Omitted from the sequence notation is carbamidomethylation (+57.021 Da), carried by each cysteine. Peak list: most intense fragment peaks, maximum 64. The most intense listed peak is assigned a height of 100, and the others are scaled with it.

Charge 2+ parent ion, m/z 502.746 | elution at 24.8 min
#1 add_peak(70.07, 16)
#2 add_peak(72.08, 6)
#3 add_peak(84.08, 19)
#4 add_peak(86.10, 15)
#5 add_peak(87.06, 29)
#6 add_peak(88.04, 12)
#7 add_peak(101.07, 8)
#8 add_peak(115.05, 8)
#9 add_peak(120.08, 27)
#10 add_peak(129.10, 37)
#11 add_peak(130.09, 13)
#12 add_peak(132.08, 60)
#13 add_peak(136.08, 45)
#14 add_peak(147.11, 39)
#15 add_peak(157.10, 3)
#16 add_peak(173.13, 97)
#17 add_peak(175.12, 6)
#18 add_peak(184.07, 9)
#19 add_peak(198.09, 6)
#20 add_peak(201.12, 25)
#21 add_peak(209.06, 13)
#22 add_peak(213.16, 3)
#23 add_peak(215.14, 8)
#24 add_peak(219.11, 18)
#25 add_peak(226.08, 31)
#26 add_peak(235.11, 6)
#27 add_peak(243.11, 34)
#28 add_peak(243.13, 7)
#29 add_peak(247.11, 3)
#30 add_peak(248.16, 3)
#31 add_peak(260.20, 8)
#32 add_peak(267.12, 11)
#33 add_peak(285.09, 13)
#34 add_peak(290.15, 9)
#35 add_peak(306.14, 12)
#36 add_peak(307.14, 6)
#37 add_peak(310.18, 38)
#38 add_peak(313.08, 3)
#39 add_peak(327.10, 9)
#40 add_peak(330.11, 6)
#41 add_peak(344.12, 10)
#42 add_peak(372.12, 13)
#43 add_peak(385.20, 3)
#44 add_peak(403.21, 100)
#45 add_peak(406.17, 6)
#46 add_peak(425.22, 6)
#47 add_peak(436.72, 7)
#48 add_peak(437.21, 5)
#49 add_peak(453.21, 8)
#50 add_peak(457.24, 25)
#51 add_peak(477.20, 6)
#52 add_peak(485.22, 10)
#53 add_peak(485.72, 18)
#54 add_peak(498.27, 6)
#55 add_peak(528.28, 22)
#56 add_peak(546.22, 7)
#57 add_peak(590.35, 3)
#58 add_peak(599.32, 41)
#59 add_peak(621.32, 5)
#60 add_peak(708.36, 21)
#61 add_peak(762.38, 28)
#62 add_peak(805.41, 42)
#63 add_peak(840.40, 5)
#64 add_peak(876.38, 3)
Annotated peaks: 147.11 is y1 +K, 310.18 is y2 +Y, 457.24 is y3 +F, 528.28 is y4 +A, 599.32 is y5 +A, 762.38 is y6 +Y, 243.11 is b2 +NQ, 406.17 is b3 +Y, 477.20 is b4 +A, 129.10 is y1-H2O, 130.09 is y1-NH3, 437.21 is y7-NH3++, 226.08 is b2-NH3, 87.06 is a1, 290.15 is int AAF, 306.14 is int YAA, 453.21 is int YAAF, 84.08 is K-NH3 immonium, 101.07 is Q immonium, 120.08 is F immonium, 136.08 is Y immonium
Leading candidate: NQYAAFYK
Match confidence: confident
Modified residues: none
Formula: C48H65N11O13
Monoisotopic mass: 1003.4763 Da
Bond coverage: 6 of 7
From protein: Mitochondrial cytochrome c oxidase subunit VIc/VIIs domain-containing protein (PSYICH_LOCUS12543, A0A9P0D9A0)
Position in protein: 50-57
Protein's organism: Psylliodes chrysocephalus
Measured neutral mass: 1003.477 Da
Residues the ladder does not order: N1-Q2

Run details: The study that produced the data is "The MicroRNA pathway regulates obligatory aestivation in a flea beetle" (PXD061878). Taxon: Psylliodes chrysocephalus. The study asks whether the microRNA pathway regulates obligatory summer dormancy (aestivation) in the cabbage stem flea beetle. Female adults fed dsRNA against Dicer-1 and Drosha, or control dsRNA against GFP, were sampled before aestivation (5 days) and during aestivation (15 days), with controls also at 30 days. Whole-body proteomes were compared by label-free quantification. The digesting enzyme was trypsin. Fragmentation: HCD; instrument: Q Exactive.